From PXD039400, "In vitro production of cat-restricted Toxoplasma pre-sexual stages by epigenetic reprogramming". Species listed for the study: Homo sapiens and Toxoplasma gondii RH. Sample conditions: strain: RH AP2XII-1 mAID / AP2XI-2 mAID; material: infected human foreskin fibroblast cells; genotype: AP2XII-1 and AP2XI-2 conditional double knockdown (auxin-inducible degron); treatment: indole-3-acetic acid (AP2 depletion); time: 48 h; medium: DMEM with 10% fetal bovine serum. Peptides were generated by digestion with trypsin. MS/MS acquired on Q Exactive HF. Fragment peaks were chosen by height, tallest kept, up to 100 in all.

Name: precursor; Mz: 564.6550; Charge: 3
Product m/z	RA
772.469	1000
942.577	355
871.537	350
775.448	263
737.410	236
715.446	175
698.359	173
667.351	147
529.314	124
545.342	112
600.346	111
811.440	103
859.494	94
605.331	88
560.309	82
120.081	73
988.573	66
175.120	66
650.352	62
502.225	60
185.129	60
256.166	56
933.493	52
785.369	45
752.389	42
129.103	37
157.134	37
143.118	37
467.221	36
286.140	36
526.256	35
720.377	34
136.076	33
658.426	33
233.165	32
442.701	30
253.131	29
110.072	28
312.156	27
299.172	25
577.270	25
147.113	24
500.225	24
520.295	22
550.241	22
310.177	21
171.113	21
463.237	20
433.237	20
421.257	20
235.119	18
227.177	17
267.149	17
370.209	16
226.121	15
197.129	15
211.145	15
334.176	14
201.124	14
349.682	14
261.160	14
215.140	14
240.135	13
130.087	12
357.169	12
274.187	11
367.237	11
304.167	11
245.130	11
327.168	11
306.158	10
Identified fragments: 110.072 -> Imm-H, 129.103 -> y1-H2O, 130.087 -> y1-NH3, 143.118 -> a2, 147.113 -> y1, 171.113 -> b2, 261.160 -> y2, 299.172 -> b3, 349.682 -> y6 2+, 370.209 -> b4, 433.237 -> y4, 605.331 -> y11 2+, 698.359 -> y6, 811.440 -> y7
Sequence: AVQALGDLLLHQATNK, probability 90%
Molecular formula: C74H126N22O23
Calculated mass: 1690.9366 Da
Mass error: +3.9 ppm
Intensity explained: 12%
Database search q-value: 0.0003
Source protein: peptidylprolyl isomerase (BN1205_037660, A0A0F7V615)
Order not fixed by the main ion series: A1-V2, G6-L9, H11-Q12, A13-T14
Probably co-isolated: ALAVGGLGSIIR (2+, m/z 563.85): 175.120 -> y1, 185.129 -> b2, 256.166 -> b3, 545.342 -> y5, 658.426 -> y6, 715.446 -> y7, 772.469 -> y8, 871.537 -> y9, 942.577 -> y10